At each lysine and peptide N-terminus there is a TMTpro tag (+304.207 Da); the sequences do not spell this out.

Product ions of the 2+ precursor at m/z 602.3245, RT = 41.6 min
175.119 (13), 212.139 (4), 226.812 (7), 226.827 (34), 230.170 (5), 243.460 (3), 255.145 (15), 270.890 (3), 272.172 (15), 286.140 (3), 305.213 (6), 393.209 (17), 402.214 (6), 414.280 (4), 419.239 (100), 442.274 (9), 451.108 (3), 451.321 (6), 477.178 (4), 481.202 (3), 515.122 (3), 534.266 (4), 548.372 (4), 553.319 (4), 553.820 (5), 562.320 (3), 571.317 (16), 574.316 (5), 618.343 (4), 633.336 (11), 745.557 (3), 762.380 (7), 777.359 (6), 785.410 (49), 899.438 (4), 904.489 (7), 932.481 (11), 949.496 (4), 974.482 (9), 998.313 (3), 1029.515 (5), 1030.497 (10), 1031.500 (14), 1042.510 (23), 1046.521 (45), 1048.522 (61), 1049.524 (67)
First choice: HEVDFPR, very strong
Mods: only the fixed ones; Molecular formula: C48[13C]7H83N13[15N]2O15; Calculated mass: 1202.6369 Da; Backbone bonds with an ion: 6 of 6; Measured neutral mass: 1202.634 Da; Order not fixed by the main ion series: none
Peak labels: y1 175.12 | y2-NH3 255.15 | y2 272.17 | intact tag 305.21 | b4 2+ 393.21 | y3-NH3 402.21 | a1 414.28 | y3 419.24 | b1 442.27 | y4 534.27 | b2 571.32 | y5 633.34 | y6 762.38 | b4 785.41 | a5 904.49 | b5 932.48

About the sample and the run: Proteins were cut into peptides with trypsin. MS instrument: Orbitrap Fusion Lumos.